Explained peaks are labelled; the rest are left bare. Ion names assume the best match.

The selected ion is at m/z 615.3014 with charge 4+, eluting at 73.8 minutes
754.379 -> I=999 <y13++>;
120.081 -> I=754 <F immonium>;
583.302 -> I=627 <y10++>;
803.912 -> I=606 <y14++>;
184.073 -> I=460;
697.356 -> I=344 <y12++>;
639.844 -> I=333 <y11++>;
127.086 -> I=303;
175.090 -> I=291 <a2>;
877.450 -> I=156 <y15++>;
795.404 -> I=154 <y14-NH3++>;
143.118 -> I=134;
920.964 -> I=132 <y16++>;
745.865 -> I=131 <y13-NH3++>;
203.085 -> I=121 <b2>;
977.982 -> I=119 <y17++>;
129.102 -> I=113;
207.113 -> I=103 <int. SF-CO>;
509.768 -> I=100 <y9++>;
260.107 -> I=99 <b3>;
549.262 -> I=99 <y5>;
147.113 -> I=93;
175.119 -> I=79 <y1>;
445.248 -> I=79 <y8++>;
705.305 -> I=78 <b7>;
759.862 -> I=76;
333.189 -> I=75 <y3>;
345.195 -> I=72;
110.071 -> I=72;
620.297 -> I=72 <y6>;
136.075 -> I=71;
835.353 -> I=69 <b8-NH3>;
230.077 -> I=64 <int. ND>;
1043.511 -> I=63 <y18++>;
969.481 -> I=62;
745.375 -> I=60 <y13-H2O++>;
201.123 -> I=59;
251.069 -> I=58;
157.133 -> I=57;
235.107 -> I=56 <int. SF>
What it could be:
#1 AMGIMNSFVNDIFERIASEASR	0.99
Mods: none
Monoisotopic mass: 2457.1781 Da
Precursor mass error: -0.6 ppm
Measured neutral mass: 2457.176 Da
Order taken from the database: A1-M2, R15-I16, S18-E19, A20-S21

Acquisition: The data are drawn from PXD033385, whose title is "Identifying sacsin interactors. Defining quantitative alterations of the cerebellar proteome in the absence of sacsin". Species listed for the study: Homo sapiens and Mus musculus. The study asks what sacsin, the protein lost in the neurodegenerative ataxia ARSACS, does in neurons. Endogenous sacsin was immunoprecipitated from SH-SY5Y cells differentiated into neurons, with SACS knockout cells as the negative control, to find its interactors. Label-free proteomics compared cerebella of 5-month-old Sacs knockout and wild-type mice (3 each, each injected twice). The sample: strain: C57BL/6; material: cerebellum; genotype: Sacs knockout; extract: whole tissue lysate (8 M urea); method: Orbitrap Exploris 480. The proteins had been digested by trypsin. Fragmentation = HCD.